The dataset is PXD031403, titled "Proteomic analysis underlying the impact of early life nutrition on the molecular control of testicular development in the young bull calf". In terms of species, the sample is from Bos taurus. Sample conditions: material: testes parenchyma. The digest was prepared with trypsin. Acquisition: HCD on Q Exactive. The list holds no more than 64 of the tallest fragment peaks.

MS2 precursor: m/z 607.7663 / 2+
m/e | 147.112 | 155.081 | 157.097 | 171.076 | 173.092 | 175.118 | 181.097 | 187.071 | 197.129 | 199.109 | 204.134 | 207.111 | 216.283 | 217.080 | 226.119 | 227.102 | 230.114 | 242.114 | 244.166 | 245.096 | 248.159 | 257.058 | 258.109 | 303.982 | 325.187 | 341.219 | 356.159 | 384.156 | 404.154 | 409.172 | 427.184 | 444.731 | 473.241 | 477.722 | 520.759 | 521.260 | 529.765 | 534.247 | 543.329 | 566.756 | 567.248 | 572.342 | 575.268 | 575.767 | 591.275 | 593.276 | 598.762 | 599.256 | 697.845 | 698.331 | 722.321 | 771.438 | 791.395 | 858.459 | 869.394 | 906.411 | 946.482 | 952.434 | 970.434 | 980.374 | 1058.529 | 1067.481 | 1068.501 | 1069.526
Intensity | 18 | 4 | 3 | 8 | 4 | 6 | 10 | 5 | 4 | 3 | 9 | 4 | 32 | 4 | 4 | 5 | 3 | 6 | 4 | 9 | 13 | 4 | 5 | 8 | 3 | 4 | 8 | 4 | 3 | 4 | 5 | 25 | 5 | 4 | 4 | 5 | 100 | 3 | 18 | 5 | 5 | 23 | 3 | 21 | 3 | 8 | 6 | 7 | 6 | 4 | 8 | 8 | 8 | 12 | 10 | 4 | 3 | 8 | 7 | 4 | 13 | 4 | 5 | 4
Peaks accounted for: 147.112 -> y1 +K | 248.159 -> y2 +T | 593.276 -> y5 +SEE | 722.321 -> y6 +E | 869.394 -> y7 +F | 970.434 -> y8 +T | 1067.481 -> y9 +P | 534.247 -> y9²⁺ | 245.096 -> b2 +M[Oxidation]P | 575.268 -> y5-H2O | 952.434 -> y8-H2O | 181.097 -> b2-CH4SO | 575.767 -> p-CH4SO²⁺ | 598.762 -> p-H2O²⁺ | 599.256 -> p-NH3²⁺
Peptide candidates:
#1 M[Oxidation]PTFESEETK, 99%
PTMs: oxidation on M1
Elemental formula: C51H79N11O21S
Monoisotopic mass: 1213.5173 Da
Mass error: +0.6 ppm
Intensity explained: 24%
Backbone bonds with an ion: 7 of 9
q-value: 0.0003
From protein: Striatin-3 (STRN3, A5D7H2)
Organism: Bos taurus
Measured neutral mass: 1213.518 Da
Residues whose order the peaks leave open: S6-E8